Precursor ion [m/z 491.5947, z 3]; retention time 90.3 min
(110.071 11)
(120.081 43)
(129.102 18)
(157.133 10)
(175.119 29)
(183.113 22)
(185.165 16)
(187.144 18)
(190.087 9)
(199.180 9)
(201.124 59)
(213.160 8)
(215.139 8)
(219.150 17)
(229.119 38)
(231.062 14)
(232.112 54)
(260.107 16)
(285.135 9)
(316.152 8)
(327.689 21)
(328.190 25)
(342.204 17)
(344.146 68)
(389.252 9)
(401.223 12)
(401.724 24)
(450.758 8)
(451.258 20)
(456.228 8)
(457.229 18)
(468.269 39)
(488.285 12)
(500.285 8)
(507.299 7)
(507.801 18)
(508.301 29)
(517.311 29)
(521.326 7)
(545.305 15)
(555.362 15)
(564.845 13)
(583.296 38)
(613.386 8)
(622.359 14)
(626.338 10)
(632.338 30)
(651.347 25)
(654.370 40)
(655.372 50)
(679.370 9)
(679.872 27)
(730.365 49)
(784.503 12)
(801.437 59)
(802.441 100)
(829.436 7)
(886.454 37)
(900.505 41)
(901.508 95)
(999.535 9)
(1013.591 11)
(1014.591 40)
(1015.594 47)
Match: C(+57.02)VLTIGVFDGVHR (near certain)
Modified residues: carbamidomethylation on C1
Precursor error: +1.2 ppm
Share of listed intensity explained: 22%
Measured neutral mass: 1471.762 Da
Order taken from the database: C1-V2, L3-T4, G10-H12
Ion assignments:
| m/z | ion |
|---|---|
| 175.119 | y1 |
| 468.269 | y4 |
| 583.296 | y5 |
| 730.365 | y6 |
| 829.436 | y7 |
| 886.454 | y8 |
| 999.535 | y9 |
| 260.107 | b2 |
| 456.228 | b4-H2O |
| 626.338 | b6-H2O |
| 232.112 | a2 |
| 110.071 | H immonium |
| 120.081 | F immonium |
Probable second peptide in the scan: IDDIIVFHQLTR, 3+, precursor 490.61. Ions: b2 229.119, b3 344.146, y3 389.252, b4 457.229, y4 517.311, y5 654.370, y6 801.437, y7 900.505, y8 1013.591

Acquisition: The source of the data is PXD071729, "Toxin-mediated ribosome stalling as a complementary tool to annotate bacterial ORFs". Sample: Mycobacterium tuberculosis H37Rv. The protein sample was treated with trypsin for digestion. Acquisition instrument: Orbitrap Eclipse.